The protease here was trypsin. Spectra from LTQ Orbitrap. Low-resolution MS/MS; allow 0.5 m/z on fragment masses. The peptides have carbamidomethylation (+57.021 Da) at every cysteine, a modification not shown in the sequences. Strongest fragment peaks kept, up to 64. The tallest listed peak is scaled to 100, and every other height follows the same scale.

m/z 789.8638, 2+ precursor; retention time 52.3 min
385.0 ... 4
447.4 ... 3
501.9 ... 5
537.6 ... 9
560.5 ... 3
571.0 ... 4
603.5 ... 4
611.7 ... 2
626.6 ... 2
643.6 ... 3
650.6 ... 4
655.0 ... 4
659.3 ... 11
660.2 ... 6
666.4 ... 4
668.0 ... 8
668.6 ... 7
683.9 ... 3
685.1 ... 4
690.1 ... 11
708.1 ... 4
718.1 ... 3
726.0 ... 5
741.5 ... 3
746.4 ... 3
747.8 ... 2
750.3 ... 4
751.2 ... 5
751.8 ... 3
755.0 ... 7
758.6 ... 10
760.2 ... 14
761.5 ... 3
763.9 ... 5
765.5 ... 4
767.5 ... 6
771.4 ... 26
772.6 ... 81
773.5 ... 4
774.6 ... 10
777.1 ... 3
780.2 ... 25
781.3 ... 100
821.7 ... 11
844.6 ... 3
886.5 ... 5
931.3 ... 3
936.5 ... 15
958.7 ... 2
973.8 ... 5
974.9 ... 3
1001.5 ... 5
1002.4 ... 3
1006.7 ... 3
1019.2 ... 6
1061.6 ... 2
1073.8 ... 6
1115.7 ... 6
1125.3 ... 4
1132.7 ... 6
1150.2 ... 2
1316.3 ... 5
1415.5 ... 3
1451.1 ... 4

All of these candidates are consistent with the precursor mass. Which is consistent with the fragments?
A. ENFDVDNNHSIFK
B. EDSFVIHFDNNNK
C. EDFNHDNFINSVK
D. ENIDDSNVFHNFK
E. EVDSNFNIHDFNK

Best fit: C

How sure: high, 99%
Annotation:
mz,ion
447.4,y4
537.6,y9^2
560.5,y5
626.6,b5-17
643.6,b5
741.5,b6-17
758.6,b6
781.3,precursor-18^2
821.7,y7
936.5,y8
1001.5,b8-18
1073.8,y9
1115.7,b9-17
1132.7,b9